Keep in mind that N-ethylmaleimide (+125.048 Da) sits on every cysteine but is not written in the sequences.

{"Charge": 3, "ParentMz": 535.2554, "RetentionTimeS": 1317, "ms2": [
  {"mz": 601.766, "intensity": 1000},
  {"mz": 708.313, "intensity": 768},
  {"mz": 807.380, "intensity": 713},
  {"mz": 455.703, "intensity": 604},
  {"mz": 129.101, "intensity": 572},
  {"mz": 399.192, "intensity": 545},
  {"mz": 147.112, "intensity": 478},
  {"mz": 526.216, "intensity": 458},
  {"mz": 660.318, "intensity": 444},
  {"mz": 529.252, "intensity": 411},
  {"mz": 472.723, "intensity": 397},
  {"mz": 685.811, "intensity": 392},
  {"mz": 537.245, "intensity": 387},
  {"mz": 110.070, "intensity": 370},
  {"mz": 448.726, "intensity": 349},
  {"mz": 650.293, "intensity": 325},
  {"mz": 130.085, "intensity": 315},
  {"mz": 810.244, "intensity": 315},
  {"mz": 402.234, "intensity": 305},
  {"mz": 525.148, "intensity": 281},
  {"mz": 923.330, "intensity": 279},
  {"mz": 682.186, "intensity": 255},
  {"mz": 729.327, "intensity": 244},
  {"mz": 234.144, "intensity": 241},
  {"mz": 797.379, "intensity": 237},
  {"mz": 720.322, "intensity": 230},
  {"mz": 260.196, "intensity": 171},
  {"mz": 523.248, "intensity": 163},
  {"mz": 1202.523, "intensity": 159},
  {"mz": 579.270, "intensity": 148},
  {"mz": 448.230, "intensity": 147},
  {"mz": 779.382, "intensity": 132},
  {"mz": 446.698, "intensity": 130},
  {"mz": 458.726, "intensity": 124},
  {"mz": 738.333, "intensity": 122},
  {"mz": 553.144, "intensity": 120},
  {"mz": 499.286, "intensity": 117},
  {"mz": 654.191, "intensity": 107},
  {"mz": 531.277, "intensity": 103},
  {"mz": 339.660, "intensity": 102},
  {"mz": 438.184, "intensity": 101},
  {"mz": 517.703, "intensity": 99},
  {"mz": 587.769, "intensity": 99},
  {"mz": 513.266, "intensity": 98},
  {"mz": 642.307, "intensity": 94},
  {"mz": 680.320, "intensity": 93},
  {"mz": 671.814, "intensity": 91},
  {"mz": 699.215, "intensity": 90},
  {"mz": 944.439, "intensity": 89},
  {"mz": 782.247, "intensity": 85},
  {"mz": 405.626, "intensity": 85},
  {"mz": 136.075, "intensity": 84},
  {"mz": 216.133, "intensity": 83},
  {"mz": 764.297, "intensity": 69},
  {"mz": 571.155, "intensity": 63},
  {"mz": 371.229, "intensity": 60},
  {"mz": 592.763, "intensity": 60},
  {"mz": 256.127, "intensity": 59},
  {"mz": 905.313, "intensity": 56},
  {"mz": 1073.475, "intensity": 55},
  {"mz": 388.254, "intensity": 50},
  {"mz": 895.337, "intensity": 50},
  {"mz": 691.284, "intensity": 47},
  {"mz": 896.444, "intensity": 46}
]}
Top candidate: RYQMEVHEEPASK (99%)
Mods: none
Calculated mass: 1602.7460 Da
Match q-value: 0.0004
Order taken from the database: R1-Q3
Ion assignments:
* 110.070 = immonium H
* 129.101 = y1-18
* 130.085 = y1-17
* 136.075 = immonium Y
* 147.112 = y1
* 216.133 = y2-18
* 234.144 = y2
* 256.127 = internal PAS
* 399.192 = y7^2
* 402.234 = y4
* 448.230 = b3
* 448.726 = y8^2
* 472.723 = b7^2
* 513.266 = y5-18
* 529.252 = precursor-18^3
* 531.277 = y5
* 537.245 = b8^2
* 579.270 = b4
* 592.763 = b9-18^2
* 601.766 = b9^2
* 642.307 = y6-18
* 650.293 = b10^2
* 660.318 = y6
* 680.320 = a5
* 685.811 = b11^2
* 691.284 = b5-17
* 708.313 = b5
* 720.322 = b12-18^2
* 729.327 = b12^2
* 779.382 = a6
* 797.379 = y7
* 807.380 = b6
* 896.444 = y8
* 944.439 = b7
* 1073.475 = b8
* 1202.523 = b9

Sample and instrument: The study's record names Yarrowia lipolytica and Rhodotorula toruloides. Sample conditions: strain: IFO0880; material: cells; method: label-free data-dependent acquisition, Orbitrap Fusion Lumos. Peptides were generated by digestion with trypsin. For these spectra the fragmentation method was HCD.